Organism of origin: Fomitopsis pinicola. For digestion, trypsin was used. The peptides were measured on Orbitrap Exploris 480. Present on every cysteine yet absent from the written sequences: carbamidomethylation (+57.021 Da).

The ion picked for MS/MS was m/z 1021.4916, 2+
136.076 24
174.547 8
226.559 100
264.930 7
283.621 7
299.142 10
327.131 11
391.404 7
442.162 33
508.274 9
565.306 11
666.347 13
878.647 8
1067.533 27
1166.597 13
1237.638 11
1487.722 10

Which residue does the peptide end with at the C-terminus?
K (lysine).

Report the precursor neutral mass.
2040.969 Da, which is the difference m/z − 1.00728 multiplied by 2.

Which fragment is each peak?
Y immonium: 136.076
a2+: 299.142
b2+: 327.131
b3+: 442.162
y4+: 508.274
y5+: 565.306
y6+: 666.347
y10+: 1067.533
y11+: 1166.597
y12+: 1237.638
y14+: 1487.722

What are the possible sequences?
YYDISYAVSQSVTGPYTK (99%)